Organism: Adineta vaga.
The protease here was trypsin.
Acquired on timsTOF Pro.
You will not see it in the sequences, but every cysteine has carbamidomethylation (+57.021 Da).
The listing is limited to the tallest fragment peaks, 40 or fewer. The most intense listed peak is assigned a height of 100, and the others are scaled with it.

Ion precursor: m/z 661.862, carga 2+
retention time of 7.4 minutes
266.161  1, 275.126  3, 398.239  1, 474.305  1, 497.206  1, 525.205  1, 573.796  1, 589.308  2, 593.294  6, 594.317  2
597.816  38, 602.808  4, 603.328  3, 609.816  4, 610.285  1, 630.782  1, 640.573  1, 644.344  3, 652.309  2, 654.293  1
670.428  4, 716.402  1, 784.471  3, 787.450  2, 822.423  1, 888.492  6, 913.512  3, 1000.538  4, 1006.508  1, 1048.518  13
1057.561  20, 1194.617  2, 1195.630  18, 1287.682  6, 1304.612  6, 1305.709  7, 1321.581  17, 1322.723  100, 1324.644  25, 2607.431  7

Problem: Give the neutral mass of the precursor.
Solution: First m/z − 1.00728, then × 2: 1321.709 Da.

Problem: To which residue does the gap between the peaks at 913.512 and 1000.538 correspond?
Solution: Between the peaks lies a gap of 87.026, matching serine (S), for which the residue mass is 87.032.

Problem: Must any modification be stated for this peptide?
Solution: Negative.

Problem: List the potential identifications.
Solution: KHGSENPVLVSR [0.99]

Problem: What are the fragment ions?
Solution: 266.161 -> b2+ | 474.305 -> y4+ | 589.308 -> y11-NH3++ | 597.816 -> y11++ | 670.428 -> y6+ | 784.471 -> y7+ | 913.512 -> y8+ | 1000.538 -> y9+ | 1057.561 -> y10+ | 1194.617 -> y11+ | 1322.723 -> p+

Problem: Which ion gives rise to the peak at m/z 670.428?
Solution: At m/z 670.428: y6+, corresponding to the last 6 residues (PVLVSR), charge 1+.

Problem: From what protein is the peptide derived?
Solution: Uncharacterized protein (EDS130_LOCUS5571, A0A813TN54, Adineta ricciae), residues 37 to 48.

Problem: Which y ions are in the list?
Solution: y4, y6, y7, y8, y9, y10 and y11.

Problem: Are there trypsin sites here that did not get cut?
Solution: The count is 1, after K1.